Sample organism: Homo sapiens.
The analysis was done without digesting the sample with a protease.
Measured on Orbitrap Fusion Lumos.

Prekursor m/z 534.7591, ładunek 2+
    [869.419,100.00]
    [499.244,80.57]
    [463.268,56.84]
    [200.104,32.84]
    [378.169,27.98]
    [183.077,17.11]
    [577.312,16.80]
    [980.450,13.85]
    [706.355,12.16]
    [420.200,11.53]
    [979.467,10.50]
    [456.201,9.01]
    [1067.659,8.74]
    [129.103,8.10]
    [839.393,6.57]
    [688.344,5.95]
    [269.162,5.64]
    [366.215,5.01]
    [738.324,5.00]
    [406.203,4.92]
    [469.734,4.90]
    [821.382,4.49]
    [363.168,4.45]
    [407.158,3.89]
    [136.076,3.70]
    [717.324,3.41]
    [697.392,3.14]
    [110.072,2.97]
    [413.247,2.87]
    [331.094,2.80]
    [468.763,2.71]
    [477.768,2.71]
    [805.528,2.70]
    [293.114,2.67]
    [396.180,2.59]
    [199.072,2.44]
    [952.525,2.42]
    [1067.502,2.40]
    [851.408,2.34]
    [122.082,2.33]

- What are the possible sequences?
  AQYENPPHI - 99%

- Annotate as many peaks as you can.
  {"869.419": "y7", "499.244": "y8++", "463.268": "y4", "200.104": "b2", "183.077": "b2-NH3", "577.312": "y5", "980.450": "y8-NH3", "706.355": "y6", "979.467": "y8-H2O", "688.344": "y6-H2O", "269.162": "y2", "366.215": "y3", "363.168": "b3", "407.158": "internal YEN", "136.076": "imm(Y)", "110.072": "imm(H)", "293.114": "internal YE", "851.408": "y7-H2O"}

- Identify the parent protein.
  Unconventional myosin-If (MYO1F, O00160), residues 78 to 86 (other genes whose proteins hold it: 1).

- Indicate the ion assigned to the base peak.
  The ion y7 gives the peak at m/z 869.419; it corresponds to the last 7 residues (YENPPHI), charge 1+.

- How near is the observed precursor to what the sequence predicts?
  m/z (calc) = 534.7591; error = 0.0 ppm.